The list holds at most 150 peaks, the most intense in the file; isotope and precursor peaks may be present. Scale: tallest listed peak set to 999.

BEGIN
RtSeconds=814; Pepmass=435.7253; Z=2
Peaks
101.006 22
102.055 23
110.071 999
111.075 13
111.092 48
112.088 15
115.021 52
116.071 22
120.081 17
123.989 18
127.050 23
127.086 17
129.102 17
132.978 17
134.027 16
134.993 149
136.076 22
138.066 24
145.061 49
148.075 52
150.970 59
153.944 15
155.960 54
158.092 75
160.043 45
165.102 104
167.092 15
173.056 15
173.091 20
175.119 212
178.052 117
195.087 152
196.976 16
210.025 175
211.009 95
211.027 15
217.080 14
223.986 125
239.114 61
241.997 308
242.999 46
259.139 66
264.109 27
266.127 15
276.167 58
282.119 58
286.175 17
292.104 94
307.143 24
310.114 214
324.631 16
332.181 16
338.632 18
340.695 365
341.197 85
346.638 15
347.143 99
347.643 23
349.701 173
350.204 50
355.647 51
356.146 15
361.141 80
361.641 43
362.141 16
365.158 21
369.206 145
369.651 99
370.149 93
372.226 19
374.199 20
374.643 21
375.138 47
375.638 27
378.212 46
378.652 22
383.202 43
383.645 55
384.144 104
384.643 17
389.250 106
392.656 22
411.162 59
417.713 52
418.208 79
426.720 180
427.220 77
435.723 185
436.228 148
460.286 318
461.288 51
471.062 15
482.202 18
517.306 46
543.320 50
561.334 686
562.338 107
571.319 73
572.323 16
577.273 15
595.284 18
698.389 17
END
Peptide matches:
- DGHTALTR (99%)
PTMs: none; Chemical formula: C35H59N13O13; Calculated monoisotopic mass: 869.4355 Da; Precursor mass error: +0.6 ppm; Matched intensity: 62%; Bond coverage: 7 of 7; Residues the ladder does not order: none
Peak assignments:
110.071: H immonium
561.334: y5+
340.695: y6-H2O++
460.286: y4+
310.114: b3+
175.119: y1+
435.723: precursor++
426.720: precursor-H2O++
349.701: y6++
195.087: int(GH)
436.228: precursor++ M+1
369.206: y7-H2O++
562.338: y5+ M+1
389.250: y3+
292.104: b3-H2O+
341.197: y6-H2O++ M+1
427.220: precursor-H2O++ M+1
158.092: y1-NH3+
259.139: y2-NH3+
239.114: int(HT)
411.162: b4+
276.167: y2+
282.119: a3+
461.288: y4+ M+1
543.320: y5-H2O+
350.204: y6++ M+1
145.061: a2+
378.212: y7++
173.091: int(TA)
372.226: y3-NH3+
482.202: b5+
595.284: b6+
286.175: int(TAL)
698.389: y6+
577.273: b6-H2O+
112.088: R-NH3 immonium
173.056: b2+
167.092: int(GH-CO)
111.075: H immonium M+1

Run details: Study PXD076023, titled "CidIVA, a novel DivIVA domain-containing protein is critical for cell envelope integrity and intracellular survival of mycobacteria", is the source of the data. Recorded for this sample: organism: Mycobacterium smegmatis; material: cell lysate immunoprecipitate; treatment: anti-FLAG pull-down; time: 12 h growth. Protein cleavage by trypsin. Data were collected with HCD fragmentation on orbitrap.